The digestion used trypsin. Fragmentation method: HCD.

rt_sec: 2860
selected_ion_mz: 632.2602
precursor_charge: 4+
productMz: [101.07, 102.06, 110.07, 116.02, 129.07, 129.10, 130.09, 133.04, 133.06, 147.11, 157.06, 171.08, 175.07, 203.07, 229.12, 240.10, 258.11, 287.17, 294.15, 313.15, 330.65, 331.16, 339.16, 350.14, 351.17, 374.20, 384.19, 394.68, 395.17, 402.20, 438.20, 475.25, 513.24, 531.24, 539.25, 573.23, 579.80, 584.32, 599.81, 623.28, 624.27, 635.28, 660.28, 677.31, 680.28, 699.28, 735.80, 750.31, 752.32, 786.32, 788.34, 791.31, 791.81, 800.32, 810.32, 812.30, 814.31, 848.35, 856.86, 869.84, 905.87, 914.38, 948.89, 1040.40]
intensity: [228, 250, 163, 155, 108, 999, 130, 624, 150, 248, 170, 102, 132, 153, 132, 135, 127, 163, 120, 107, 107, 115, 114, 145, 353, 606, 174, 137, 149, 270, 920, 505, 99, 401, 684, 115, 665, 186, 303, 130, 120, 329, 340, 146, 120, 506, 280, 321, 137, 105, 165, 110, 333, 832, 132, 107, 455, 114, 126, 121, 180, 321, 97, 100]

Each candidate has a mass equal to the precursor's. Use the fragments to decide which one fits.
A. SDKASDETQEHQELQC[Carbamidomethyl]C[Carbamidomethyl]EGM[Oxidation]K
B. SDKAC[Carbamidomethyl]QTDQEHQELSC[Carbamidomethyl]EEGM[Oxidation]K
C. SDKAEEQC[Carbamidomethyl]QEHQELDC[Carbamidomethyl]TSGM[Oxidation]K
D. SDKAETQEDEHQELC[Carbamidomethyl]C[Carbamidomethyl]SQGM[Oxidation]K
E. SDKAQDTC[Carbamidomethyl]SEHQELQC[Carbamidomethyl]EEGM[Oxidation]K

(C)

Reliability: firm
Assigned peaks: y1 147.11 | y2 294.15 | y3 351.17 | y4 438.20 | y5 539.25 | y6 699.28 | y6^2 350.14 | y7 814.31 | y14^2 869.84 | b2 203.07 | b3 331.16 | b4 402.20 | b5 531.24 | b6 660.28 | b6^2 330.65 | b7 788.34 | b7^2 394.68 | b12^2 735.80 | b13^2 800.32 | b14^2 856.86 | b15^2 914.38 | y1-H2O 129.10 | y1-NH3 130.09 | y3-CH4SO 287.17 | y5-CH4SO 475.25 | y6-CH4SO 635.28 | y7-CH4SO 750.31 | b3-H2O 313.15 | b4-H2O 384.19 | b13-H2O^2 791.31 | b13-NH3^2 791.81 | b14-NH3^2 848.35 | b15-NH3^2 905.87 | a2 175.07 | a4 374.20 | internal LD 229.12 | internal EQ-H2O 240.10 | internal EQ 258.11 | internal QEH 395.17 | Q immonium 101.07 | E immonium 102.06 | H immonium 110.07 | C(cam) immonium 133.04